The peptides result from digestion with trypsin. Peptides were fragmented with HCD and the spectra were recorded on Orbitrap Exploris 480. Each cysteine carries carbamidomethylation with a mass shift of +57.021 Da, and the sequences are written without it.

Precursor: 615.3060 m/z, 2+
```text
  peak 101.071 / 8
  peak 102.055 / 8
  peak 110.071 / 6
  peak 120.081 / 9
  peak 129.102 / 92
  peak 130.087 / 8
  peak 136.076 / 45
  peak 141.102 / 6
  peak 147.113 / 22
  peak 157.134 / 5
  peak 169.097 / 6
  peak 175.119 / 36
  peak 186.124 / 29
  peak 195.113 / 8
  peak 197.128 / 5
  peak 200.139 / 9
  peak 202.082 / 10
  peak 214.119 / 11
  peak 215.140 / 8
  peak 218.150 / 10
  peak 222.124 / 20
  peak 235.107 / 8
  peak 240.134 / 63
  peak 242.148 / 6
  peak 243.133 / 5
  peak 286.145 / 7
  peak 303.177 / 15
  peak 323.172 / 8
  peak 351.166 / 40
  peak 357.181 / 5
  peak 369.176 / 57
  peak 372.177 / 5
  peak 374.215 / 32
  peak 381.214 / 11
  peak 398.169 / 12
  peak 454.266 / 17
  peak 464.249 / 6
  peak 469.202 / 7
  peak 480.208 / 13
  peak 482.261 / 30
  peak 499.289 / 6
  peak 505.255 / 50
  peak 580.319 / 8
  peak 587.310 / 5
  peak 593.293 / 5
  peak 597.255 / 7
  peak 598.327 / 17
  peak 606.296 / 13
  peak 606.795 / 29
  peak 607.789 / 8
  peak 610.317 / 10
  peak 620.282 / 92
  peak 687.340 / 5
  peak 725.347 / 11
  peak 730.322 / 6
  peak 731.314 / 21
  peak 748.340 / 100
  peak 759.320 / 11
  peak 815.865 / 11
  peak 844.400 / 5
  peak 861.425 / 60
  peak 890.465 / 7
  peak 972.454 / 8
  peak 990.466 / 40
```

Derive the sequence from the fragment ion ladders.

Precursor record: m/z 615.3060 | charge 2+ | neutral mass 1228.597 Da.

For the y series, read from the C-terminus and start from water plus a proton (19.018):
y1 175.119: +156.101 = R
y2 303.177: +128.058 = Q
y3 374.215: +71.038 = A
y4 505.255: +131.040 = M
y5 620.282: +115.027 = D
y6 748.340: +128.058 = Q
y7 861.425: +113.085 = L/I
y8 990.466: +129.041 = E
Spacing between the final y ion and MH+: 239.14 = an unassigned stretch

b ions: N-terminus first, starting mass one proton (1.007):
b(n) 240.134: +239.127 = an unassigned stretch
b(n) 369.176: +129.042 = E
b(n) 482.261: +113.085 = L/I
b(n) 610.317: +128.056 = Q
b(n) 725.347: +115.030 = D

These steps get as far as <239.127>ELQDMAQR, leaving the gaps open. Each L may be isoleucine.

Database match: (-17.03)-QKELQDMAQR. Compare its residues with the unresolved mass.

239.127 Da is (-17.03)-QK, whose residues add up to 239.127.
Whole peptide: calculated 1228.587 Da, measured 1228.597.

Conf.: 90%
Ion assignments:
y(1) 175.119
y(2) 303.177
y(3) 374.215
y(4) 505.255
y(5) 620.282
y(6) 748.340
y(7) 861.425
y(8) 990.466
b(2) 240.134
b(3) 369.176
b(4) 482.261
b(5) 610.317
b(6) 725.347
y(6)-H2O 730.322
y(6)-NH3 731.314
y(7)-NH3 844.400
y(8)-H2O 972.454
b(2)-H2O 222.124
b(3)-H2O 351.166
b(4)-H2O 464.249
b(5)-NH3 593.293
a(4) 454.266
prec-H2O 2+ 606.296
int EL-CO 215.140
int LQ 242.148
int EL 243.133
int KELQ 499.289
imm Q 101.071
imm E 102.055